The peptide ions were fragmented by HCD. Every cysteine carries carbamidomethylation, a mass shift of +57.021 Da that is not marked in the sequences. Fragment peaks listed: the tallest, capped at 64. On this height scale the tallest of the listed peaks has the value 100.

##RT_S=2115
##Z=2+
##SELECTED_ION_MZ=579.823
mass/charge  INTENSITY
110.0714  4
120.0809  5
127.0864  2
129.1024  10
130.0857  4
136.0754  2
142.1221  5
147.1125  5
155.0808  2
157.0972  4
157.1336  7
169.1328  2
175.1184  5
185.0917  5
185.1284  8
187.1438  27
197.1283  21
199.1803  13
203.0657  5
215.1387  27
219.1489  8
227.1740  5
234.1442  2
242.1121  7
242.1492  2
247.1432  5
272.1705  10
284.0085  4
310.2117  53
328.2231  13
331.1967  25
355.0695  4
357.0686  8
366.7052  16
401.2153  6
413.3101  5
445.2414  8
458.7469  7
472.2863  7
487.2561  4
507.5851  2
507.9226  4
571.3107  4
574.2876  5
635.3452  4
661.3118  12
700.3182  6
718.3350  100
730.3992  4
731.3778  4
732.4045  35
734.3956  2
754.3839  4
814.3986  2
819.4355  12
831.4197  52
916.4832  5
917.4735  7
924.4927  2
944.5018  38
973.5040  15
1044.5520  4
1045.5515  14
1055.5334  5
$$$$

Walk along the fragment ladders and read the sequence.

Precursor (2+) at m/z 579.823: neutral mass 1157.631 Da.

y ladder, starting at 19.018 for water plus a proton, read from the C-terminus:
y1 147.1125: +128.0947 = K
y2 234.1442: +87.0317 = S
y3 331.1967: +97.0525 = P
y4 445.2414: +114.0447 = N
y5 574.2876: +129.0462 = E
y6 661.3118: +87.0242 = S
y7 718.3350: +57.0232 = G
y8 831.4197: +113.0847 = L/I
y9 944.5018: +113.0821 = L/I
y10 1045.5515: +101.0497 = T
Last y -> MH+ (whole peptide): 113.09 = L/I

b ladder as read from the N-terminus, with a proton (1.007) as the base:
b2 215.1387: +214.1314 = possibly L/I + T
b3 328.2231: +113.0844 = L/I

The peptide matched here is LTLLGSENPSK; its mass is calculated as 1157.629 Da. The mass differences alone cannot distinguish L from I.

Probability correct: 0.99
Interpreted peaks: y1 +K = 147.1125, y2 +S = 234.1442, y3 +P = 331.1967, y4 +N = 445.2414, y5 +E = 574.2876, y6 +S = 661.3118, y7 +G = 718.3350, y8 +L = 831.4197, y9 +L = 944.5018, y10 +T = 1045.5515, b2 +LT = 215.1387, b3 +L = 328.2231, y1-H2O = 129.1024, y1-NH3 = 130.0857, y7-H2O = 700.3182, y8-NH3 = 814.3986, b2-H2O = 197.1283, b3-H2O = 310.2117, a2 = 187.1438, prec-NH3^2 = 571.3107, int PS-CO = 157.0972, int PS = 185.0917, int LL-CO = 199.1803, int LL = 227.1740